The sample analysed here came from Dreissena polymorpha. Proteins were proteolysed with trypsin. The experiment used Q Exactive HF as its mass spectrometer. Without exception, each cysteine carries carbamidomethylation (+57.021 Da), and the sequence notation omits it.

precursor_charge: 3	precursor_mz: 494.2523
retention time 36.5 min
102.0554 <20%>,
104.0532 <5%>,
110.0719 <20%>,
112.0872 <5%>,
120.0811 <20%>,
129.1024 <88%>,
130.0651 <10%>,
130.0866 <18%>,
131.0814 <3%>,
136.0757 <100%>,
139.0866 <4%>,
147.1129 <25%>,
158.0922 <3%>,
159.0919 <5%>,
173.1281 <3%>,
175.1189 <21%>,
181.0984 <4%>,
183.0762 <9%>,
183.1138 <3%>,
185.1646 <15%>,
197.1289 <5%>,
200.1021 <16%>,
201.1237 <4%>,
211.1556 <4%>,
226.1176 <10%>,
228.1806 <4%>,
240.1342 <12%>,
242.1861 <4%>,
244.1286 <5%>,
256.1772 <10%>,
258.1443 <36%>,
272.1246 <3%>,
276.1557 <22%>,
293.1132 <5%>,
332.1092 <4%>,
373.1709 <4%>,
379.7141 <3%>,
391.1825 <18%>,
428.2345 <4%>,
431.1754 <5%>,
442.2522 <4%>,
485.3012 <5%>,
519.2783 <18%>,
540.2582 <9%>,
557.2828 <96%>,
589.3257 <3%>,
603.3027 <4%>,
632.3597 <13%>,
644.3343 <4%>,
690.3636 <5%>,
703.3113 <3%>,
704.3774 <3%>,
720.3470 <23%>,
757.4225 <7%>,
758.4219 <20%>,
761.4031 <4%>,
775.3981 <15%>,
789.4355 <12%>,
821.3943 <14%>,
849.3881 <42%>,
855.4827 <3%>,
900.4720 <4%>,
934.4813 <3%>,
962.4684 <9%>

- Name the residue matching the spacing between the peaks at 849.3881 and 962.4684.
  gap=113.0803; residue=leucine or isoleucine (L/I); residue mass=113.0841

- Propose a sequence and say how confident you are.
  {"RVWDYEIKDEK": "99%"}

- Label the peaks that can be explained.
  y1 147.1129, y2 276.1557, y3 391.1825, y4 519.2783, y5 632.3597, y6 761.4031, b2 256.1772, b3 442.2522, b4 557.2828, b5 720.3470, b6 849.3881, b7 962.4684, b9++ 603.3027, y1-H2O 129.1024, y1-NH3 130.0866, y2-H2O 258.1443, y3-H2O 373.1709, b2-NH3++ 120.0811, b4-NH3 540.2582, a2 228.1806, a6 821.3943, a7 934.4813, int. IK 242.1861, int. KD 244.1286, int. YE 293.1132, immonium E 102.0554, immonium R-NH3 112.0872, immonium Y 136.0757, immonium W 159.0919

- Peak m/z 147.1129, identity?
  Peak m/z 147.1129 -> y1: the last residue (K), charge 1+.